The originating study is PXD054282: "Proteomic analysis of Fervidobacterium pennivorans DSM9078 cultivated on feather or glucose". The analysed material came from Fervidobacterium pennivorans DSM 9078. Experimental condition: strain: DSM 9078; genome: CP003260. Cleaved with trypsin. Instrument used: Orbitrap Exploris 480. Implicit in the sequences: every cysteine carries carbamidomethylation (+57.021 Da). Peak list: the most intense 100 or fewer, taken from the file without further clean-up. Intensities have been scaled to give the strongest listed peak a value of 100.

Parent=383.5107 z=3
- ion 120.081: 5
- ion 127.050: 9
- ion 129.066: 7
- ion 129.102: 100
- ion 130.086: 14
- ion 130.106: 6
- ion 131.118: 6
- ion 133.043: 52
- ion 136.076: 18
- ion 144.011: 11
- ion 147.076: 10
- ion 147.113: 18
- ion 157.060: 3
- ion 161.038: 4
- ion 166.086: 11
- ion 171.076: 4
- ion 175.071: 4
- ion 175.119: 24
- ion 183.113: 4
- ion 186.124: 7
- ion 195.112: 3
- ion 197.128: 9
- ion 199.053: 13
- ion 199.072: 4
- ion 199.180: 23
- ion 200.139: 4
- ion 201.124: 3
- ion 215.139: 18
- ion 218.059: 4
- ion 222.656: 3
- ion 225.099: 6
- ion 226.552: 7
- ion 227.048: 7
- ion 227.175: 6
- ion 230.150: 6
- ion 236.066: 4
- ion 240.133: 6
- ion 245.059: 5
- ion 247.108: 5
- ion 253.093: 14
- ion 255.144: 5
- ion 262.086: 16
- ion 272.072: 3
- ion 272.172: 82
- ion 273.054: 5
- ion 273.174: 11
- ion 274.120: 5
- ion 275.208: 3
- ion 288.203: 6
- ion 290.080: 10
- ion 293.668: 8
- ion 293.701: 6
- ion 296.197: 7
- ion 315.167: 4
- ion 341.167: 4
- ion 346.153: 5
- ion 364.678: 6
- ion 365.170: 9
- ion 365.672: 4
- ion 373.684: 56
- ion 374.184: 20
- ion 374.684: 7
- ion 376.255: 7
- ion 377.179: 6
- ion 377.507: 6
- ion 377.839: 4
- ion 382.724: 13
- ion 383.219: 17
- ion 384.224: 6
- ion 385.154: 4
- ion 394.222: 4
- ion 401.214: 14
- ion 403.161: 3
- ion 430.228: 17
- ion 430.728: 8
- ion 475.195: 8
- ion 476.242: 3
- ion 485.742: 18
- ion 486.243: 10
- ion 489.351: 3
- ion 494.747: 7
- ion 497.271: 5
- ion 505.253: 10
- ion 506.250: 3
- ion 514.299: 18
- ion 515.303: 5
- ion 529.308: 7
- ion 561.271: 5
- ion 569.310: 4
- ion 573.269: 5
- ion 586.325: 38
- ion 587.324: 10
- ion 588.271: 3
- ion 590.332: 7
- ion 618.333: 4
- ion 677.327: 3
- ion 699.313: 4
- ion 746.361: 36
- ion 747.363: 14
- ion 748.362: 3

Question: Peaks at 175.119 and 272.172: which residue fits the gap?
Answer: The residue matching the gap of 97.053 is proline (P), residue mass 97.053.

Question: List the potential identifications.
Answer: CEICGKEPR (99%)

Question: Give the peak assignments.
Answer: y1 at 175.12, y2 at 272.17, y3 at 401.21, y4 at 529.31, y5 at 586.33, y5 2+ at 293.67, y6 at 746.36, y6 2+ at 373.68, y7 2+ at 430.23, y8 2+ at 494.75, b2 at 290.08, b3 at 403.16, y2-NH3 at 255.14, y6-H2O 2+ at 364.68, y6-NH3 2+ at 365.17, y8-H2O 2+ at 485.74, b2-H2O at 272.07, b3-H2O at 385.15, a1 at 133.04, a2 at 262.09, parent-H2O 3+ at 377.51, int(GK) at 186.12, int(CG) at 218.06, int(IC) at 274.12, int(GKE) at 315.17, int(CGK) at 346.15, int(CGKE) at 475.20, y2 isotope at 273.17, y6-NH3 2+ isotope at 365.67, y6 2+ isotope at 374.18, y6 2+ 2nd isotope at 374.68, parent-H2O 3+ isotope at 377.84, y7 2+ isotope at 430.73, y8-H2O 2+ isotope at 486.24, y5 isotope at 587.32, y6 isotope at 747.36, y6 2nd isotope at 748.36